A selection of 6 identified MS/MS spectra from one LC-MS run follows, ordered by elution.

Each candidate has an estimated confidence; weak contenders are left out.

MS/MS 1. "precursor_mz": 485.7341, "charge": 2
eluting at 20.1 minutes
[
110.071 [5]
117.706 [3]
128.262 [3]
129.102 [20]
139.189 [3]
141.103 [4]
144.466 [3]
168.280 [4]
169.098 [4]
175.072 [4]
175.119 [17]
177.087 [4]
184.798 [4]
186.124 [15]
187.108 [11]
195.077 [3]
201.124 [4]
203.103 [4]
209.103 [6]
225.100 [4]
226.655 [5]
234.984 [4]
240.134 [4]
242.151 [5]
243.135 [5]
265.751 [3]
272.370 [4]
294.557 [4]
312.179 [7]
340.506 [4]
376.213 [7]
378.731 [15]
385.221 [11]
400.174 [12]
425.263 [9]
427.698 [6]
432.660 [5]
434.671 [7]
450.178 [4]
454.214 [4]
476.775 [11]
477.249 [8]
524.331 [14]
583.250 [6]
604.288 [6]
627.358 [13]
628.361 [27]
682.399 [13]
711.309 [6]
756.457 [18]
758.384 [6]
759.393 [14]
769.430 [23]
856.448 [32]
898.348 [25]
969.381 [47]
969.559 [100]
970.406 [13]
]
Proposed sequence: AHSASEQQL (highly likely)
Elemental formula: C39H63N13O16
Calculated mass: 969.4516 Da
Error: +2.1 ppm
Ions assigned: imm. H 110.071, b2 209.103, y2-H2O 242.151, y2-NH3 243.135, b5 454.214, b6 583.250, y5 604.288, b7 711.309

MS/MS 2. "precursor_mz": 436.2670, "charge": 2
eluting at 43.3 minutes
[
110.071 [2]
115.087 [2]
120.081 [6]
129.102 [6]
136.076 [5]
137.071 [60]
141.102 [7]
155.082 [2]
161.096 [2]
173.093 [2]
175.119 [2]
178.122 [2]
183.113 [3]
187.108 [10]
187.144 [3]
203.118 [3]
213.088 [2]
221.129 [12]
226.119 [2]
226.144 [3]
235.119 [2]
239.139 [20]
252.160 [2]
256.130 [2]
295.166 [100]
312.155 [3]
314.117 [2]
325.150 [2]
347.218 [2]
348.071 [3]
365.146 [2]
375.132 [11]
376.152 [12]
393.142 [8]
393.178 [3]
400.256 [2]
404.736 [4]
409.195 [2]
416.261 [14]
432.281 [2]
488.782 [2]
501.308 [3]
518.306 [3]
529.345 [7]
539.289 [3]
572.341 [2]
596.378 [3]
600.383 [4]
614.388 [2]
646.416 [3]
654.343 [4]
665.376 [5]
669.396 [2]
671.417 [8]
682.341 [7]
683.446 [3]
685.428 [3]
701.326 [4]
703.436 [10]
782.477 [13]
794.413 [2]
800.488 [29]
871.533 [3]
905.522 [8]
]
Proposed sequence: APGTLKTLA (highly likely)
Elemental formula: C39H70N10O12
Calculated mass: 870.5175 Da
Error: +2.3 ppm
Ions assigned: a2 141.102, b3 226.119, y4 432.281, y6 646.416, b7 669.396, y7-H2O 685.428, y7 703.436, b8 782.477, y8 800.488

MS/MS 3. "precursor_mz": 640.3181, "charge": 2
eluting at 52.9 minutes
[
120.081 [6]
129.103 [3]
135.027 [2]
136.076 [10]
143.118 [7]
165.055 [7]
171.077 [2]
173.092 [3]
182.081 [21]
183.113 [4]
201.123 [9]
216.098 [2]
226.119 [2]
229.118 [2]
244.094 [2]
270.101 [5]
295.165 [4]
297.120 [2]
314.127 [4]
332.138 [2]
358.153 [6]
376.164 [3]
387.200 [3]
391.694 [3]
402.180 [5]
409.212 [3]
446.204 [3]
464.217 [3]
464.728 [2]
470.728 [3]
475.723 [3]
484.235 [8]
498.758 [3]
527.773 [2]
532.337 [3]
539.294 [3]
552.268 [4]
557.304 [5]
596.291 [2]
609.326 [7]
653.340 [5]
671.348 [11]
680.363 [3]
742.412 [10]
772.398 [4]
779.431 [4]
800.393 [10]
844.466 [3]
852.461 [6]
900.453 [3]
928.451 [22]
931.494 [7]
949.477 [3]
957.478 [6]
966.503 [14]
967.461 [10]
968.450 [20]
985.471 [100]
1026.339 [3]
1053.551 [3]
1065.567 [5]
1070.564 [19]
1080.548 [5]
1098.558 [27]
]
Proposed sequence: ETRGINEQGLY (almost certain)
Elemental formula: C54H86N16O20
Calculated mass: 1278.6204 Da
Error: +1.0 ppm
Ions assigned: imm. Y 136.076, y1 182.081, int NE-CO 216.098, int NE 244.094, y2 295.165, b3 387.200, b7-H2O(2+) 391.694, b8(2+) 464.728, b9-H2O(2+) 484.235, b5-H2O 539.294, b5 557.304, b6-H2O 653.340, b6 671.348, a7 772.398, b7 800.393, a8 900.453, b8 928.451, a9 957.478, b9-H2O 967.461, b9-NH3 968.450, b9 985.471, a10 1070.564, b10-H2O 1080.548, b10 1098.558

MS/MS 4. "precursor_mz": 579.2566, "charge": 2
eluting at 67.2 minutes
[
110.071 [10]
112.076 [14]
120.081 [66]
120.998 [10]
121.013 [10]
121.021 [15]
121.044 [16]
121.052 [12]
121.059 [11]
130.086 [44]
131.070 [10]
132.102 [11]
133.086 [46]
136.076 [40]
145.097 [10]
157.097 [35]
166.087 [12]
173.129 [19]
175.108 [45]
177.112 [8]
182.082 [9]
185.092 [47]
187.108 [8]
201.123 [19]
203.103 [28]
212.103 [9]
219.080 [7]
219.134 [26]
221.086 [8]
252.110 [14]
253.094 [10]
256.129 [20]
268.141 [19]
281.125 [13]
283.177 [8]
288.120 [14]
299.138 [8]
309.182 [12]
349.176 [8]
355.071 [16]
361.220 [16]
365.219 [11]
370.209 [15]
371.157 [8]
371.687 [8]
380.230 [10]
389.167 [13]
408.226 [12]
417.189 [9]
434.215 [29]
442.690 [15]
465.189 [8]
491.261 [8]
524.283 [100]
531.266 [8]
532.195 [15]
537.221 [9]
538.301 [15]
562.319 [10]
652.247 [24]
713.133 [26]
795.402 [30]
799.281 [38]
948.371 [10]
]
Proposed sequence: DHHFDM[+15.9949]INI (highly likely)
Elemental formula: C50H72N14O16S
Calculated mass: 1156.4971 Da
Error: +1.3 ppm
Ions assigned: imm. H 110.071, imm. F 120.081, y1 132.102, b2 253.094, b4 537.221, b5 652.247, b6 799.281

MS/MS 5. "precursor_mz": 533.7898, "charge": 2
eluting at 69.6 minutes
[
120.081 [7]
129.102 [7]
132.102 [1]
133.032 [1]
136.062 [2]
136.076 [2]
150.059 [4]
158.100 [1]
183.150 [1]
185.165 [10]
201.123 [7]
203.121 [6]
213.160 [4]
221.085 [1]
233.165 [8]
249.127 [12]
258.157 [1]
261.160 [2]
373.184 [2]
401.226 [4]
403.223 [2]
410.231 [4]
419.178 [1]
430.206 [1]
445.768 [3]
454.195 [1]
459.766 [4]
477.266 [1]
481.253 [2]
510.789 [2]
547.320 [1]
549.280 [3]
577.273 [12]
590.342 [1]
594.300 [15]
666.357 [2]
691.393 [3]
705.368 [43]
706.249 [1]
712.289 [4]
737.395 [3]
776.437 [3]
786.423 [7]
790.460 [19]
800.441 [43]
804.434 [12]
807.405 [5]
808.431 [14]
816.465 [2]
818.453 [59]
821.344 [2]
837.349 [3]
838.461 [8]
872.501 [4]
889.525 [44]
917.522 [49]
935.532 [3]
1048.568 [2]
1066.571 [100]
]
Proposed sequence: TRDGFKLVM (almost certain)
Elemental formula: C47H79N13O13S
Calculated mass: 1065.5641 Da
Error: +0.9 ppm
Ions assigned: imm. F 120.081, y1 150.059, int LV-CO 185.165, int LV 213.160, y2 249.127, b2 258.157, b3 373.184, b4 430.206, a5 549.280, b5 577.273, b6 705.368, a7 790.460, b7-H2O 800.441, b7 818.453, a8 889.525, b8 917.522, precursor 1066.571

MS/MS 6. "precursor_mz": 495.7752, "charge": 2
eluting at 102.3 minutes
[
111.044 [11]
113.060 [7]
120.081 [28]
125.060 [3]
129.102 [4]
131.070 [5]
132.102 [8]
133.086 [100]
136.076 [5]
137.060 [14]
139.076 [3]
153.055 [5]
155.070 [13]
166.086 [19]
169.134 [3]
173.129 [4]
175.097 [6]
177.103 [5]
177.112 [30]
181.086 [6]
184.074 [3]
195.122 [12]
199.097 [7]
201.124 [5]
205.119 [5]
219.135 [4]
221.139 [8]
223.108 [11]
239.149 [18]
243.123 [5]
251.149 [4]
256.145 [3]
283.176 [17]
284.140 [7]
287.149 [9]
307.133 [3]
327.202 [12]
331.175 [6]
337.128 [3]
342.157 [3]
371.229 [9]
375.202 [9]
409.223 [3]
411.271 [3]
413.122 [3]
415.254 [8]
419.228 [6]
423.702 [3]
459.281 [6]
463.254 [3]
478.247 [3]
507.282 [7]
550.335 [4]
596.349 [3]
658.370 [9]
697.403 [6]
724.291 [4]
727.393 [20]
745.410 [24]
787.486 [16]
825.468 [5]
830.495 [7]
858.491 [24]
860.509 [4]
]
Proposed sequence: LHSIVFAGF (highly likely)
Elemental formula: C49H71N11O11
Calculated mass: 989.5335 Da
Error: +2.4 ppm
Ions assigned: imm. F 120.081, y1 166.086, y2 223.108, b2 251.149, b5 550.335, b6 697.403, b8 825.468

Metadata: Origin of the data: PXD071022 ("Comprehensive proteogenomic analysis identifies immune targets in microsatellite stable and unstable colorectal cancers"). Sample source (organism): Homo sapiens. Sample conditions: material: primary tumor tissue (colon); clinical group: colorectal adenocarcinoma; extract: HLA class I peptides (W6/32 immunoprecipitation). Keep in mind that nobody digested this sample with a protease before measuring it. Mass spectrometer: Orbitrap Ascend.